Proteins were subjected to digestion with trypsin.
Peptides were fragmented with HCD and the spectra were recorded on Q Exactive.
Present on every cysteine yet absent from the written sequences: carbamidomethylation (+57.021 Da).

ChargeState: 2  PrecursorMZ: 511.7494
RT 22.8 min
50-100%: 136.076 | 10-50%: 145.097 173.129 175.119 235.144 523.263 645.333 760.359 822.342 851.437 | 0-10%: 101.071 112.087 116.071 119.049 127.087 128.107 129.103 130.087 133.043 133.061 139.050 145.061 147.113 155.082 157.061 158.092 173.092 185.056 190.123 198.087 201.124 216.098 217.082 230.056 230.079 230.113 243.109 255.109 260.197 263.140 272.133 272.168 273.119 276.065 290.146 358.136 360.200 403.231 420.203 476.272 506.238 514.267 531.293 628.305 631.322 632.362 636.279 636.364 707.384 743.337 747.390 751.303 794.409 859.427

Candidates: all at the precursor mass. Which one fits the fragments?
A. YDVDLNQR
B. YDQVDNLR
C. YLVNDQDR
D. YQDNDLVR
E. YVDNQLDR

E: YVDNQLDR. The number of matched b and y ions is 3 for A, 2 for B, 3 for C, 2 for D and 8 for E.

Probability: 0.99
Ions assigned:
- y(1)+, 175.12
- y(2)+, 290.15
- y(3)+, 403.23
- y(4)+, 531.29
- y(5)+, 645.33
- y(6)+, 760.36
- y(7)+, 859.43
- b(2)+, 263.14
- y(1)-NH3+, 158.09
- y(2)-H2O+, 272.13
- y(2)-NH3+, 273.12
- y(4)-NH3+, 514.27
- y(5)-NH3+, 628.31
- y(6)-NH3+, 743.34
- a(2)+, 235.14
- internal-DN, 230.08
- internal-NQ, 243.11
- internal-DNQ, 358.14
- Imm-Q, 101.07
- Imm-R-NH3, 112.09
- Imm-Y, 136.08